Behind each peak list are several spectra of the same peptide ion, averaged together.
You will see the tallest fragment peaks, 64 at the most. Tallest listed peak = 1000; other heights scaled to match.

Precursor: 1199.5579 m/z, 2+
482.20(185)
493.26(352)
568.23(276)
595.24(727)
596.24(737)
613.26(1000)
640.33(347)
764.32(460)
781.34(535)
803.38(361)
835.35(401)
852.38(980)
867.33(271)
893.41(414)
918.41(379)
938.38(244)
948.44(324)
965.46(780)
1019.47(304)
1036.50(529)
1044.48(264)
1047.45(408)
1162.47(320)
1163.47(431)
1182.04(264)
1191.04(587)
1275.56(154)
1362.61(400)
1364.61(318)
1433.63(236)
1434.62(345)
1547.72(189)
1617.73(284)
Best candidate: FYTSNPAALASLDEDYFSSATK
Estimated confidence: very high, 99%
Formula: C108H156N24O38 | Stretches of unproven order: F1-Y2, T3-N5, P6-A7, S18-K22
Fragment matches:
482.20(185) unassigned
493.26(352) y5
568.23(276) unassigned
595.24(727) b5-H2O
596.24(737) unassigned
613.26(1000) b5
640.33(347) y6
764.32(460) b7-NH3
781.34(535) b7
803.38(361) y7
835.35(401) b8-NH3
852.38(980) b8
867.33(271) unassigned
893.41(414) y17++
918.41(379) y8
938.38(244) unassigned
948.44(324) b9-NH3
965.46(780) b9
1019.47(304) b10-NH3
1036.50(529) b10
1044.48(264) y20++
1047.45(408) y9
1162.47(320) y10
1163.47(431) y10 iso1
1182.04(264) unassigned
1191.04(587) precursor-NH3++
1275.56(154) y11
1362.61(400) y12
1364.61(318) unassigned
1433.63(236) y13
1434.62(345) y13 iso1
1547.72(189) unassigned
1617.73(284) y15

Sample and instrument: Material from Zea mays was analysed. Fragmented by CID.